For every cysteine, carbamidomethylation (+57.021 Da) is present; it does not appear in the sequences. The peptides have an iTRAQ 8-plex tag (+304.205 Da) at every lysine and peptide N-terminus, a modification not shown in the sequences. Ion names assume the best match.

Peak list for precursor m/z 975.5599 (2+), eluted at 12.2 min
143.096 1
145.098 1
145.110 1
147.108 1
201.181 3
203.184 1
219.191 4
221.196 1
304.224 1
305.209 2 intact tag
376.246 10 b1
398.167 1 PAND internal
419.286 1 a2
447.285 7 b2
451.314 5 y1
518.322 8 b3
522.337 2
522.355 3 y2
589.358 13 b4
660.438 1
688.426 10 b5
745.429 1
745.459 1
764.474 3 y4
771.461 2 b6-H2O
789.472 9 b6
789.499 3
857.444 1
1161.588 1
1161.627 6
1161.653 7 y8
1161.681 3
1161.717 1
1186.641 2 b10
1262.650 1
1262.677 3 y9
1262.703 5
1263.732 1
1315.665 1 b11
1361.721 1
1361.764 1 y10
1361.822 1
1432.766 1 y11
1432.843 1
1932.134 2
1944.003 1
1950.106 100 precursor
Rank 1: AAAAVTPANDELAK (prob. 0.99)
Modified residues: only the fixed ones | Precursor mass error: +0.5 ppm | Bond coverage: 10 of 13 | Measured neutral mass: 1949.105 Da | Order not shown by the fragments: P7-D10

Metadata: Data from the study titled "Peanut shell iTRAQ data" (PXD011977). Material from Arachis hypogaea was analysed. Sample conditions: run type: fraction series; material: shell; extract: high-pH reversed-phase peptide fraction; itraq channels: mixed treatment conditions. Protease: trypsin. The measurements were made on TripleTOF 5600.